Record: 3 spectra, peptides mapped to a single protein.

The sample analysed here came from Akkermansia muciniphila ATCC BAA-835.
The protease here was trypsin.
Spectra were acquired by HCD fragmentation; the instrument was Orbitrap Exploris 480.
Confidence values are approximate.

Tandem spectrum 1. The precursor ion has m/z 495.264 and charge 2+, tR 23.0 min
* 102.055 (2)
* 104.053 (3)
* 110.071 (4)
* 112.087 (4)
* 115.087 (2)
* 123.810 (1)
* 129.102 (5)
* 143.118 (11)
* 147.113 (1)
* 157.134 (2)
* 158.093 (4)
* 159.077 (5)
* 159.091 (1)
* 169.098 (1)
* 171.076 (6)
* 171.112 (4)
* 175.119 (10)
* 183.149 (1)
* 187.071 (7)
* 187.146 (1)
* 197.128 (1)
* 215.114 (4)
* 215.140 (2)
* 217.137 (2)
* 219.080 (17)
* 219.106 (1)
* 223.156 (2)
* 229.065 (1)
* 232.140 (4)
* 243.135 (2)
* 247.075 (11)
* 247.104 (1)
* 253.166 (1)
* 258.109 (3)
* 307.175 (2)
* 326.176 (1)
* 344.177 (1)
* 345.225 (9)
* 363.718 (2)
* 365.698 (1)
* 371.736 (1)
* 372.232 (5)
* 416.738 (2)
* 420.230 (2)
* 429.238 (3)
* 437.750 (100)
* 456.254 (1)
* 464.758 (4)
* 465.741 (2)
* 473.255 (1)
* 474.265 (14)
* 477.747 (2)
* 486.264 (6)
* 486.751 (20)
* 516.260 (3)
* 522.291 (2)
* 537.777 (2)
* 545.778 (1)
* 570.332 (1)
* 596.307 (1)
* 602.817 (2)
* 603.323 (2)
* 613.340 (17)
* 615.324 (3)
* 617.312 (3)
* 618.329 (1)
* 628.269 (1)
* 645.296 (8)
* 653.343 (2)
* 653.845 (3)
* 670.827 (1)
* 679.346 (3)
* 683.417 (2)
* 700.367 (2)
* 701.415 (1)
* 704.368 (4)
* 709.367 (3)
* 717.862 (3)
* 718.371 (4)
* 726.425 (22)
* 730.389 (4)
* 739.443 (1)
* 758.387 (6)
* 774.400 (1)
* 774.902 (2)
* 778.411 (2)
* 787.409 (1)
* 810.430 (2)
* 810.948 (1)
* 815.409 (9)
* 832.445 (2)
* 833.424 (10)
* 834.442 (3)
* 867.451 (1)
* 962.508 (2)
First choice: DMLRELGR
How sure: near certain, 99%
Close rivals: none close
Peak identities: y7++ = 437.750, y6-NH3 = 726.425, precursor-NH3++ = 486.751, a2 = 219.080, y5-NH3 = 613.340, y4 = 474.265, int LG-CO = 143.118, b2 = 247.075, y1 = 175.119, y3 = 345.225, b7 = 815.409, b5 = 645.296, b6 = 758.387, y6++ = 372.232, y2-NH3 = 215.114, y2 = 232.140, immonium R-NH3 = 112.087, y1-NH3 = 158.093, int LG = 171.112, a6 = 730.389, a5 = 617.312, b4 = 516.260, y7-NH3++ = 429.238, immonium M = 104.053, y6-NH3++ = 363.718, int EL-CO = 215.140, immonium E = 102.055, int EL = 243.135, y5-NH3++ = 307.175, y4-H2O = 456.254, a7 = 787.409, b5-NH3 = 628.269, b2-H2O = 229.065

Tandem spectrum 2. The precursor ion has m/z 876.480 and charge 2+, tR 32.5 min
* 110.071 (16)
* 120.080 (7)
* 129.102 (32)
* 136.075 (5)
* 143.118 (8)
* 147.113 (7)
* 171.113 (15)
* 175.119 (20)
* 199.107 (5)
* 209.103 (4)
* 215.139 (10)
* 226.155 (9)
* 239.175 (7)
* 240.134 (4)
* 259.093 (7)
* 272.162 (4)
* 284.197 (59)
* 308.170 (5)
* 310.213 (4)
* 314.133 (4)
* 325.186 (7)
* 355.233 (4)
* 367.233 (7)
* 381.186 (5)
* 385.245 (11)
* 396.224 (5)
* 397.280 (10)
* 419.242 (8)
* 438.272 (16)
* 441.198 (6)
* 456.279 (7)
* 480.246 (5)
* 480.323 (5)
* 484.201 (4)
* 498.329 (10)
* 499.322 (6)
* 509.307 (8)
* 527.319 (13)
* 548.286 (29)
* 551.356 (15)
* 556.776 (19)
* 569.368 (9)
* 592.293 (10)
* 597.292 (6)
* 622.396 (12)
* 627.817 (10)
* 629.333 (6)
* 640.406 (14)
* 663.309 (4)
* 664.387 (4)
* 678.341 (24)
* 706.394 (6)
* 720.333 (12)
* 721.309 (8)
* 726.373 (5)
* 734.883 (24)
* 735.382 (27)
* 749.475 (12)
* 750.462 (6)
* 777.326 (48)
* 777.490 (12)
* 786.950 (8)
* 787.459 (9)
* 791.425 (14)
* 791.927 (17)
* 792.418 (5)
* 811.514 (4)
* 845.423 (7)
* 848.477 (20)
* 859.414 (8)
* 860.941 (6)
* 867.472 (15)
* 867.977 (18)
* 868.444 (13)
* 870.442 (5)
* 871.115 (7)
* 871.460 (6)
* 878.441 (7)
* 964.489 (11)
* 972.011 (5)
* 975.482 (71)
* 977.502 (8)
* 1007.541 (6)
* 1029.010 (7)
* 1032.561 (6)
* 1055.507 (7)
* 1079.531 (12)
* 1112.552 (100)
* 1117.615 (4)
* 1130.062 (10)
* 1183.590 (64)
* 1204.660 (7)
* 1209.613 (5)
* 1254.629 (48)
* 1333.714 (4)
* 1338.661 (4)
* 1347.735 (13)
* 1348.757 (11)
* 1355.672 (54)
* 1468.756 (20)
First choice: GLILTAAHVVGGDEIMR
How sure: near certain, 99%
Close rivals: none close
Peak identities: y10 = 1112.552, y11 = 1183.590, b3 = 284.197, y13 = 1355.672, y12 = 1254.629, y4 = 548.286, y14++ iso1 = 735.382, y13++ = 678.341, y14++ = 734.883, y1 = 175.119, y14 = 1468.756, y10++ = 556.776, precursor-H2O++ iso1 = 867.977, y15++ iso1 = 791.927, immonium H = 110.071, b2 = 171.113, precursor-H2O++ = 867.472, b6-H2O = 551.356, b7 = 640.406, y15++ = 791.425, y6 = 720.333, b7-H2O = 622.396, b5 = 498.329, b4 = 397.280, y12++ = 627.817, y11++ = 592.293, int LT = 215.139, b6 = 569.368, y3 = 419.242, a2 = 143.118, b13 = 1204.660, int TAAH = 381.186, y14-NH3++ = 726.373, b5-H2O = 480.323, int AHV = 308.170, b14 = 1333.714, int AH = 209.103, y5 = 663.309

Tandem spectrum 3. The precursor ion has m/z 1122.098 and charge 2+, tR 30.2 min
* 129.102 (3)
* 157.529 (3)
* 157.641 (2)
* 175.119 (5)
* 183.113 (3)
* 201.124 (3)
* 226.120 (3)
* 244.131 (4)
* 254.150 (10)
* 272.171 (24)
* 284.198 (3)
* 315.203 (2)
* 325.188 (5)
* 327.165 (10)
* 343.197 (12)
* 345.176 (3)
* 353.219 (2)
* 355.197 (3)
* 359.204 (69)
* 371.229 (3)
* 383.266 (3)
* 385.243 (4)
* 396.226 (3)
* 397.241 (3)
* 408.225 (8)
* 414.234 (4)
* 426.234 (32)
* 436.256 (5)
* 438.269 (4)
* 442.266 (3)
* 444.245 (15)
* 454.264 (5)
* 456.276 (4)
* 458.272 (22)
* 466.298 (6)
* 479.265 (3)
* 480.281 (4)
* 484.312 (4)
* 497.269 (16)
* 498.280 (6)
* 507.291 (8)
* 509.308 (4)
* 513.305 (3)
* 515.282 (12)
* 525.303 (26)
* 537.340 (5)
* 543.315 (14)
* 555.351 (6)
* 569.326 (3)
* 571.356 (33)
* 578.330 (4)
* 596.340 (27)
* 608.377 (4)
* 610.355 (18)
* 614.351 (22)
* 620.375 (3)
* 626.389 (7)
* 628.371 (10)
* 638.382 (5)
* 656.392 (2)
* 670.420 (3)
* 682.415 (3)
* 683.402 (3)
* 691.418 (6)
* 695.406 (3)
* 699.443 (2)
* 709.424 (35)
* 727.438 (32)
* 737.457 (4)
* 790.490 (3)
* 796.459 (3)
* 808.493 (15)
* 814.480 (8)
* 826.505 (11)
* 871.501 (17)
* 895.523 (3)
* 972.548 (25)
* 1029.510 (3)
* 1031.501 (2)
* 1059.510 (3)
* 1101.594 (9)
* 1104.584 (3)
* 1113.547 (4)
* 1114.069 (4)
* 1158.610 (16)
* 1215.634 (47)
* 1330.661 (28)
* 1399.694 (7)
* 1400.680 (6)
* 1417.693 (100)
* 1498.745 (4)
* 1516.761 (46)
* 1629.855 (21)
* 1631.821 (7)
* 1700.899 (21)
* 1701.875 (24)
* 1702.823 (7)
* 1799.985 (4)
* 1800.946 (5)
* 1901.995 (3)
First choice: VTAATVALVSDGGETGSGVIVSPR
How sure: near certain, 99%
Close rivals: none close
Peak identities: y15 = 1417.693, y3 = 359.204, y13 = 1215.634, b17 = 1516.761, b8-H2O = 709.424, y5 = 571.356, b8 = 727.438, b5-H2O = 426.234, y14 = 1330.661, b7-H2O = 596.340, b6-H2O = 525.303, y10 = 972.548, y2 = 272.171, y4 = 458.272, b7 = 614.351, y18 = 1700.899, y17 = 1629.855, y9 = 871.501, y12 = 1158.610, b5 = 444.245, b9-H2O = 808.493, b6 = 543.315, b4 = 343.197, b9 = 826.505, b3-H2O = 254.150, y11 = 1101.594, y8 = 814.480, y15-H2O = 1399.694, y15-NH3 = 1400.680, y1 = 175.119, b4-H2O = 325.188, int TAA = 244.131, int TVAL = 385.243, b17-H2O = 1498.745, b2 = 201.124, int TAAT = 345.176, b2-H2O = 183.113, int ALVS = 371.229, int VALV = 383.266, y8-H2O = 796.459, b10-H2O = 895.523, int VAL = 284.198, y6 = 670.420, int TAA-H2O = 226.120, a4 = 315.203, a8 = 699.443

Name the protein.
Peptidase S1 and S6 chymotrypsin/Hap (Amuc_0176, B2ULX6).

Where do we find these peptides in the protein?
VTAATVALVSDGGETGSGVIVSPR (43-66), GLILTAAHVVGGDEIMR (67-83), DMLRELGR (285-292).

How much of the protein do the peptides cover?
Coverage: 49 of 334 residues, 15%.